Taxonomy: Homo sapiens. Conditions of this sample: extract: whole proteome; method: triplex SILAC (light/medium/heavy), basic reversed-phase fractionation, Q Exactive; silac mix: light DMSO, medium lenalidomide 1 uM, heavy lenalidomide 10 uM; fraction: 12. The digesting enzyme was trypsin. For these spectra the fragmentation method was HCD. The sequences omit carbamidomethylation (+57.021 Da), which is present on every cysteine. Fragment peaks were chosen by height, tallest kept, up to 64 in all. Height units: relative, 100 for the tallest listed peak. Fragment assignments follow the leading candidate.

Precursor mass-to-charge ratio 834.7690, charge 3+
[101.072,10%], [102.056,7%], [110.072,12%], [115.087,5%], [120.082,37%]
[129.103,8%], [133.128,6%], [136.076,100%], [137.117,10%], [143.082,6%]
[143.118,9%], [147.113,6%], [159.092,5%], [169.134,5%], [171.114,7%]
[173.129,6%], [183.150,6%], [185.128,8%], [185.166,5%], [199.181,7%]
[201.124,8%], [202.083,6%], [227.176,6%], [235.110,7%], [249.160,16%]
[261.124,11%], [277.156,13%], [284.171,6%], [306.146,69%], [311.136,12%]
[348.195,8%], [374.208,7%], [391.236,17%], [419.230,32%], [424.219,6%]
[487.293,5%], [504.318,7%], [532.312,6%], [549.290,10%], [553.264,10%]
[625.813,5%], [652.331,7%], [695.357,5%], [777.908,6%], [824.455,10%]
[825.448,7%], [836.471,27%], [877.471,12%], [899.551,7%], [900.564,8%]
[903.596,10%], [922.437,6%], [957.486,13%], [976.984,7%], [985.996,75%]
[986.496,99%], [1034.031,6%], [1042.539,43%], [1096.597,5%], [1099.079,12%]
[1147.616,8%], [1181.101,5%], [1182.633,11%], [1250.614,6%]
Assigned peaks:
Y immonium	136.076
y17++ 13C	986.496
y17++	985.996
b3+	306.146
y18++	1042.539
F immonium	120.082
b4+	419.230
a4+	391.236
internal-YL-CO	249.160
y16++	957.486
internal-YL	277.156
y19++	1099.079
H immonium	110.072
y15++	877.471
y10+	1182.633
y4+	549.290
Q immonium	101.072
y6+	824.455
internal-LG-CO	143.118
internal-SL	201.124
y1-H2O+	129.103
internal-AYL	348.195
internal-AI	185.128
E immonium	102.056
y17-H2O++	976.984
internal-LL-CO	199.181
y14-NH3++	825.448
internal-LG	171.114
a5+	504.318
internal-AY	235.110
y18-NH3++	1034.031
y1+	147.113
y2+	284.171
internal-LL	227.176
internal-SL-CO	173.129
b2+	143.082
b5+	532.312
a2+	115.087
Sequence: AAYLLGCSLEELSSAIFKHQHK (99%)
Intensity explained: 78%; Source protein: Unconventional myosin-XVIIIa (MYO18A, Q92614); Protein positions: 698-719; Observed mass: 2501.285 Da; Order taken from the database: S8-L12, S13-I16, F17-K18, H19-Q20